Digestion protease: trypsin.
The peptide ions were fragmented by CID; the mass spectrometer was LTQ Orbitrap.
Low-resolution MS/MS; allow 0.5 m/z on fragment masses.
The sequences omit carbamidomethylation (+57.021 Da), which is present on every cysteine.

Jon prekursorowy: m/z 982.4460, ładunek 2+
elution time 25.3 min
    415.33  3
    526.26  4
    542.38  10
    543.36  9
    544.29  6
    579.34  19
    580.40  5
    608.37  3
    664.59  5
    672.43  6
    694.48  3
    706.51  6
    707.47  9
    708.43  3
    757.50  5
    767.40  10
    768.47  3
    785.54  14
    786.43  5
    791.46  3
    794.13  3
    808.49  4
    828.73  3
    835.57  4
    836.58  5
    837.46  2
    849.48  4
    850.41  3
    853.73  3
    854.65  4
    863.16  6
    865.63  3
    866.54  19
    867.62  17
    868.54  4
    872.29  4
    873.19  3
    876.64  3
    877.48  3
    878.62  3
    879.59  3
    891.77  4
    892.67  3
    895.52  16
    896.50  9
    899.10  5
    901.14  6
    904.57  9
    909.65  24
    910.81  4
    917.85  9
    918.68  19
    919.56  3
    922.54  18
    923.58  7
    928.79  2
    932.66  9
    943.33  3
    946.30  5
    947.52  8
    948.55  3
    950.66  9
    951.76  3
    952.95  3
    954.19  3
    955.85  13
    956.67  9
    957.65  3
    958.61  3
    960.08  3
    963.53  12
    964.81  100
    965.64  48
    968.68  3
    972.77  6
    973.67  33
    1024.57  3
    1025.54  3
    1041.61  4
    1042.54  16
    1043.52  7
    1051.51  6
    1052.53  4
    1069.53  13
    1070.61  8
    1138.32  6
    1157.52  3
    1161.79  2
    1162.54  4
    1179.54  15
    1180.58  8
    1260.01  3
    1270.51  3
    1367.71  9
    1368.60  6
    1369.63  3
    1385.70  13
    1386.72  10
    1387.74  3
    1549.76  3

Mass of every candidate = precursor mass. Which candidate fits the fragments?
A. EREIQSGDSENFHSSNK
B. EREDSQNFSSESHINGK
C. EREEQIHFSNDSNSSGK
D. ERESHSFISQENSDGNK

Candidate C, EREEQIHFSNDSNSSGK. For the b and y ions, the match counts are 5 for A, 7 for B, 19 for C and 6 for D.

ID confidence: 99%
Peak identities:
973.67: precursor-H2O++
579.34: y6
922.54: b7
1042.54: y10
895.52: y9
1179.54: y11
785.54: b6
1385.70: b11
1069.53: b8
767.40: b6-H2O
1386.72: b11 iso1
917.85: y16++
1367.71: b11-H2O
904.57: b7-H2O
896.50: y9 iso1
1180.58: y11 iso1
1070.61: b8 iso1
1043.52: y10 iso1
923.58: b7 iso1
1051.51: b8-H2O
672.43: b5
580.40: y6 iso1
786.43: b6 iso1
757.50: a6
526.26: b4-H2O
808.49: y8
1041.61: a8
1162.54: y11-NH3
694.48: y7
877.48: y9-H2O
1549.76: y14
415.33: b3
1025.54: y10-NH3
1024.57: y10-H2O
791.46: y8-NH3